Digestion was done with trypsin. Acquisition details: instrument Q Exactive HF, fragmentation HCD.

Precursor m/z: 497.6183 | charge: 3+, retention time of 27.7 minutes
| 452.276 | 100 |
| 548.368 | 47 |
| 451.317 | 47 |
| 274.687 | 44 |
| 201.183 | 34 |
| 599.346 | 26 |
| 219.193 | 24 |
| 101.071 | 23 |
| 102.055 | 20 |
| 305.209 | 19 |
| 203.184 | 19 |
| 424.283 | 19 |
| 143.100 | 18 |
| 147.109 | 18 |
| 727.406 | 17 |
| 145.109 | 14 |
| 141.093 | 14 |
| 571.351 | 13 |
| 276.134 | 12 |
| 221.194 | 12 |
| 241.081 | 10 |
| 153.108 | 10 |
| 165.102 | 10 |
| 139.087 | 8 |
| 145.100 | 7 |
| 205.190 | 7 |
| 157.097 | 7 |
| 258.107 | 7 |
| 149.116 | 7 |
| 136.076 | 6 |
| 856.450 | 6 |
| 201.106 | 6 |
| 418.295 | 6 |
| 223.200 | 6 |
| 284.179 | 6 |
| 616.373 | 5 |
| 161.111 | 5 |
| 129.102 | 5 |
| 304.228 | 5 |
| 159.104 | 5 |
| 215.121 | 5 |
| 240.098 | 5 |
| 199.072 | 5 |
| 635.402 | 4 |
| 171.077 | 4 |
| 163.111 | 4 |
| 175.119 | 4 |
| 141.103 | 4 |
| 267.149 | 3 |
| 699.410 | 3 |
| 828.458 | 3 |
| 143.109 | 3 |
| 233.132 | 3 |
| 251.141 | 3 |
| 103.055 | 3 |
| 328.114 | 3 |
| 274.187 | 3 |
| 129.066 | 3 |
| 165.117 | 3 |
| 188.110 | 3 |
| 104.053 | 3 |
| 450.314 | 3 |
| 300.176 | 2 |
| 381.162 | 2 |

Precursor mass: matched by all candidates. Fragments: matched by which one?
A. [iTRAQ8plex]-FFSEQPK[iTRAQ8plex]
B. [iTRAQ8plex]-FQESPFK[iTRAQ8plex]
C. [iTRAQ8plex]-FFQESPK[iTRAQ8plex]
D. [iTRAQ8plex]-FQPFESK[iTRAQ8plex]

[iTRAQ8plex]-FFQESPK[iTRAQ8plex] (C).

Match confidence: 99%
Matched peaks: b1 452.276 | y2 548.368 | y1 451.317 | y2++ 274.687 | b2 599.346 | Imm-Q 101.071 | Imm-E 102.055 | tag ion 305.209 | a1 424.283 | b3 727.406 | a2 571.351 | internal FQ 276.134 | internal QE 258.107 | b4 856.450 | internal QE-H2O 240.098 | y3 635.402 | a3 699.410